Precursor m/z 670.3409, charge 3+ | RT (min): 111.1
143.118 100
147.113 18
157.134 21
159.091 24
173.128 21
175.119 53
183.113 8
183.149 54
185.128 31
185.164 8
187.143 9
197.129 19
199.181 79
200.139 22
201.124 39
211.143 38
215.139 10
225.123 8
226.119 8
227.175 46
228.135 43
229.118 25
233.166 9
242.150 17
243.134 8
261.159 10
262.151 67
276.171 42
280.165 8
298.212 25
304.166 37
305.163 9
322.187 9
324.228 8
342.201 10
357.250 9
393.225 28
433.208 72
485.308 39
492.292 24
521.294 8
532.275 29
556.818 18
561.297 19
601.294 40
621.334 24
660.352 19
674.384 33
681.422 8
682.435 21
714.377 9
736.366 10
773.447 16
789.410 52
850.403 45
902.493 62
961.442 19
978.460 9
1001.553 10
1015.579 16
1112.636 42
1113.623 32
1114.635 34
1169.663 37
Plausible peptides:
1. [Carbamidomethyl]-VFEVSLADLQNDEVAFR	0.75
Measured neutral mass: 2008.001 Da
Peaks accounted for: 175.119 is y1; 276.171 is a2; 304.166 is b2; 305.163 is y2-NH3; 322.187 is y2; 393.225 is y3; 433.208 is b3; 492.292 is y4; 532.275 is b4; 601.294 is b5-H2O; 621.334 is y5; 714.377 is b6-H2O; 736.366 is y6; 850.403 is y7; 961.442 is y8-NH3; 978.460 is y8

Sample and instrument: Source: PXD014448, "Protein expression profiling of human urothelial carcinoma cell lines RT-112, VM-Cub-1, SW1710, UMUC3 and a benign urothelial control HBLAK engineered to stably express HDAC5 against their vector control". Organism of origin: Homo sapiens. Experimental condition: strain: SW1710; material: cultured cells; genotype: HDAC5 overexpression (lentiviral); health: urothelial carcinoma; medium: DMEM GlutaMAX with 10% fetal calf serum. Digestion of the proteins employed trypsin. These are HCD spectra acquired on Q Exactive.